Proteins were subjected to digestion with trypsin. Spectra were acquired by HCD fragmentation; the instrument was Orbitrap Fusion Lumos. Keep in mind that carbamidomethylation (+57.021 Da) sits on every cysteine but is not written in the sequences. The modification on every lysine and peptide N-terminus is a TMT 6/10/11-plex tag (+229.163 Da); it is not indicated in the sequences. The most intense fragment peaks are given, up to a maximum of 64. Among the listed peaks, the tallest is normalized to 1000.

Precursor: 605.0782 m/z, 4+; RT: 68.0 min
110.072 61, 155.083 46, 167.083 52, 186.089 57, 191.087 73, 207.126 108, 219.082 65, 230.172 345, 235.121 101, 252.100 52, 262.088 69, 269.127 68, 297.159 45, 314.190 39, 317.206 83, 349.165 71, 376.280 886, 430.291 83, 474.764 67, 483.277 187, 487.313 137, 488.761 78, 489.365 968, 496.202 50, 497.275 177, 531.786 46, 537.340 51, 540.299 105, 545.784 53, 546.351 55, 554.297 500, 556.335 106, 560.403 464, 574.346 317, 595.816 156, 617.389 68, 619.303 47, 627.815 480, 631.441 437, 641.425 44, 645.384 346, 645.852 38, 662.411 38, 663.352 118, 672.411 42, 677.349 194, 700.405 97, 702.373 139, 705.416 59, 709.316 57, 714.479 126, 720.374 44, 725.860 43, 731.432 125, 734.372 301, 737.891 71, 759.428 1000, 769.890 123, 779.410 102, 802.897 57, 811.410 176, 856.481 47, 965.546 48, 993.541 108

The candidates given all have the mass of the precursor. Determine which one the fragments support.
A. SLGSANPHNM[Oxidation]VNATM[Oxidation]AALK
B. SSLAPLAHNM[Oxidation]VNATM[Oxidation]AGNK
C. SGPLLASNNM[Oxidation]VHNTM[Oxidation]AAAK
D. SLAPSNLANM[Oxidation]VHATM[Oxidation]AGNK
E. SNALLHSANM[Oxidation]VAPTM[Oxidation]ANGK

Answer: A

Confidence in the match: 0.99
Ion assignments: 110.072 (imm. H); 186.089 (internal AN); 191.087 (internal M[Oxidation]A-CO); 207.126 (internal PH-CO); 219.082 (internal M[Oxidation]A); 230.172 (intact tag); 235.121 (internal PH); 262.088 (internal NM[Oxidation]); 317.206 (b1); 349.165 (internal NPH); 376.280 (y1); 430.291 (b2); 487.313 (b3); 488.761 (b8-NH3^2+); 489.365 (y2); 496.202 (internal PHNM[Oxidation]); 497.275 (b8^2+); 545.784 (b9-NH3^2+); 546.351 (a4); 554.297 (b9^2+); 556.335 (b4-H2O); 560.403 (y3); 574.346 (b4); 617.389 (a5); 619.303 (b10-NH3^2+); 627.815 (b10^2+); 631.441 (y4); 645.384 (b5); 677.349 (b11^2+); 709.316 (internal PHNM[Oxidation]VN); 714.479 (y5-CH4SO); 725.860 (b12-NH3^2+); 731.432 (a6); 734.372 (b12^2+); 759.428 (b6); 769.890 (b13^2+); 811.410 (b14-H2O^2+); 856.481 (b7); 965.546 (a8); 993.541 (b8)